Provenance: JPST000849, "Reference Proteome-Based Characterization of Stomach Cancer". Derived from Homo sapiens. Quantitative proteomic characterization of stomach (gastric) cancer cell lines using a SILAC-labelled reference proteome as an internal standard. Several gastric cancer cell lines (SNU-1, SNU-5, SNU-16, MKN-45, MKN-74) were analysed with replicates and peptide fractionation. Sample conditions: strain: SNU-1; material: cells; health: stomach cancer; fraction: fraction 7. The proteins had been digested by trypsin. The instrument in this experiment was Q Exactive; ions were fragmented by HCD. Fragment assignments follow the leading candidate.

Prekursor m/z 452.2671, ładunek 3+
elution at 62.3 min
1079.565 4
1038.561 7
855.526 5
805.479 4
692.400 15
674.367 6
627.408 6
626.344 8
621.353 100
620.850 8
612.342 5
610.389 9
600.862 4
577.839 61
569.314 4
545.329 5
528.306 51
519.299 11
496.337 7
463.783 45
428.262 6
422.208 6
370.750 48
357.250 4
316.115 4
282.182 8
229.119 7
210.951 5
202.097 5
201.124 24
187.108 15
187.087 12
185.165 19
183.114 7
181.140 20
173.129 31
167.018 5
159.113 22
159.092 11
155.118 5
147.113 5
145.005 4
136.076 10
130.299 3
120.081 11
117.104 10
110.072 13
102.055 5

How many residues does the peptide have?
Residues: 12.

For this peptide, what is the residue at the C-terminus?
Arginine, written R.

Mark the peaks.
y1 +R(+6.02) 181.140; y5 627.408; y6^2 +I 370.750; y7 +D 855.526; y7^2 428.262; y8^2 +A 463.783; y9^2 +E 528.306; y10^2 +V 577.839; y11^2 +S 621.353; b2 +LS 201.124; y4-17 496.337; y5-17 610.389; y9-17 1038.561; y9-18^2 519.299; y11-18^2 612.342; b2-18 183.114; b3-18 282.182; a2 173.129; SV-28 internal 159.113; SV internal 187.108; VE internal 229.119; EAD internal 316.115; E immonium 102.055

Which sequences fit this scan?
#1 LSVEADINGLR(+6.02)R(+6.02) 0.99

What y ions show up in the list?
y1, y5, y6, y7, y8, y9, y10 and y11.

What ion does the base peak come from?
At m/z 621.353: y11^2, corresponding to the last 11 residues (SVEADINGLRR), charge 2+.

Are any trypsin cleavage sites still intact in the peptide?
None were missed.